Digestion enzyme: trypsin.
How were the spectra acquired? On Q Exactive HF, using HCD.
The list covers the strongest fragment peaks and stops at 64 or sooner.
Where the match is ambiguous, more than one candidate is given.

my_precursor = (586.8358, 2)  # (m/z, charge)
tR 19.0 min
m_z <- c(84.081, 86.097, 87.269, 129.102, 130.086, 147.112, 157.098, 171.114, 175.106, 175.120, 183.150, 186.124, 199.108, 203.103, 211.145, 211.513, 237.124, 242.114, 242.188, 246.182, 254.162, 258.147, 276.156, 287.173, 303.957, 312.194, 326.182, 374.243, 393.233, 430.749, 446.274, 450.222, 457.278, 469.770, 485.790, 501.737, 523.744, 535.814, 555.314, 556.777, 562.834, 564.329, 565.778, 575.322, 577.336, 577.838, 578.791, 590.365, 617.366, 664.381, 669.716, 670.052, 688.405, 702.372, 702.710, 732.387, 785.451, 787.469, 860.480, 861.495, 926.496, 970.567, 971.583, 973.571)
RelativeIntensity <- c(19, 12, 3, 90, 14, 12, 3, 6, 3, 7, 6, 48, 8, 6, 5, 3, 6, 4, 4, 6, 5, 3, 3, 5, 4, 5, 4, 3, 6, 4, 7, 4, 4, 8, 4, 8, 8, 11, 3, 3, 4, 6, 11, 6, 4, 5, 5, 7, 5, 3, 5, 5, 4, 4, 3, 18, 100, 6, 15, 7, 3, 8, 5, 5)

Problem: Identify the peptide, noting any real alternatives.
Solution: TTGKPIEASIR (prob. 0.98)

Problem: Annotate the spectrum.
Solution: y1 +R (175.120) | y4 +ASI (446.274) | y5 +E (575.322) | y6 +I (688.405) | y7 +P (785.451) | y7^2 (393.233) | y8^2 +K (457.278) | y9 +G (970.567) | y9^2 (485.790) | b2 +TT (203.103) | b3-H2O (242.114) | a2 (175.106) | p-H2O^2 (577.838) | TGK internal (287.173) | immonium K-NH3 (84.081) | immonium L/I (86.097)
Likely co-fragmented peptide: TPIKDAATGAVK/2 at m/z 586.34, with y1 (147.112) | b2 (199.108) | y2 (246.182) | b3 (312.194) | y4 (374.243) | b5 (555.314) | y7 (617.366) | y8 (732.387) | b10 (926.496) | y10 (973.571)